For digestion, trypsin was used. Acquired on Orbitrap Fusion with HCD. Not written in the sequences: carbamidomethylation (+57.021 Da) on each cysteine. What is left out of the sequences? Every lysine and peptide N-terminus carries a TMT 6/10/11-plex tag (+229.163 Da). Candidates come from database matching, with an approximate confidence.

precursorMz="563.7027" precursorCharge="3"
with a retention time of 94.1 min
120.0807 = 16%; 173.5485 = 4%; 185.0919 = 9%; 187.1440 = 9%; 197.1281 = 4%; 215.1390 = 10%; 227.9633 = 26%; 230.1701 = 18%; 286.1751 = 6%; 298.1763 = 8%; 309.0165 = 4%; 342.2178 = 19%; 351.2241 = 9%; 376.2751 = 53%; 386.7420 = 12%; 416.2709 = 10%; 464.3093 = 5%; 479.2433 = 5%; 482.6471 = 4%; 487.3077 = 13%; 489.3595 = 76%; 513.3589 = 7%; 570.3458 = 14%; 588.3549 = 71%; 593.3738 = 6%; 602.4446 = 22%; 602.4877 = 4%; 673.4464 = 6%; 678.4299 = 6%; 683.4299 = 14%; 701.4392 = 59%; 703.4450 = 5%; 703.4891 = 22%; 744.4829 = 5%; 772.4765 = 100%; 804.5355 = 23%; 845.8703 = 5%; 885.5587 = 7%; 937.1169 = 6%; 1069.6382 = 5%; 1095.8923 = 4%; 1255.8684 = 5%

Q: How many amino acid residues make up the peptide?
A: Length: 12 residues.

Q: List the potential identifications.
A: SVATLAITTLLK, very high, 99%

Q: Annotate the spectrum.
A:
ion	m/z
y1	376.28
y2	489.36
y3	602.44
y4	703.49
y5	804.54
b2	416.27
b3	487.31
b4	588.35
b5	701.44
b6	772.48
b7	885.56
b4-H2O	570.35
b5-H2O	683.43
b9-H2O	1069.64
a5	673.45
a6	744.48
int. TL-CO	187.14
int. TL-H2O	197.13
int. TL	215.14
int. ATL	286.18
whole tag	230.17

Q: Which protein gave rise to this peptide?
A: Coatomer subunit gamma (gammaCOP, Q8I0G5), residues 348 to 359; it is shared, with other genes numbering 1.

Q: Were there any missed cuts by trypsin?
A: There are none.